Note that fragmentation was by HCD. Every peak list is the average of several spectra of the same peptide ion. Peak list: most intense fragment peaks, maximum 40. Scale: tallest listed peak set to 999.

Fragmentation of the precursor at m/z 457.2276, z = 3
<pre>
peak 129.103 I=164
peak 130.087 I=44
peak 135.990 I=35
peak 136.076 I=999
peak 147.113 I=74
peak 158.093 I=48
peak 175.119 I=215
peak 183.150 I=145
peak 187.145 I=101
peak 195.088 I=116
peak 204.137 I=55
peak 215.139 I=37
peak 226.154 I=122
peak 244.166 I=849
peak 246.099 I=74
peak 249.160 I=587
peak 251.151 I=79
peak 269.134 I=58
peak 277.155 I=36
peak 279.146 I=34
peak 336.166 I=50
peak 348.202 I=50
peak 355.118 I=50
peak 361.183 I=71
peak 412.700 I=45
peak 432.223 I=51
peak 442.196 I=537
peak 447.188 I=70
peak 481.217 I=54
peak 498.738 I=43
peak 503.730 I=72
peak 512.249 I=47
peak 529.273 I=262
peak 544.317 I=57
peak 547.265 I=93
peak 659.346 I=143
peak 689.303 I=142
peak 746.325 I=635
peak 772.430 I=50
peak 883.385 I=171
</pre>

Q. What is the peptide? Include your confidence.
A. YIPLHGC[Carbamidomethyl]PAGER
Probability correct: 0.99
Competing matches: -

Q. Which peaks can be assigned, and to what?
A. imm Y 136.076 | y7 746.325 | a2 249.160 | y8(2+) 442.196 | y5 529.273 | y1 175.119 | y8 883.385 | y6 689.303 | internal HG 195.088 | y10(2+) 547.265 | internal LH 251.151 | y3 361.183 | y4 432.223 | internal PLH 348.202 | internal HGC[Carbamidomethyl] 355.118 | y1-NH3 158.093 | y5-NH3 512.249 | y9(2+) 498.738 | b2 277.155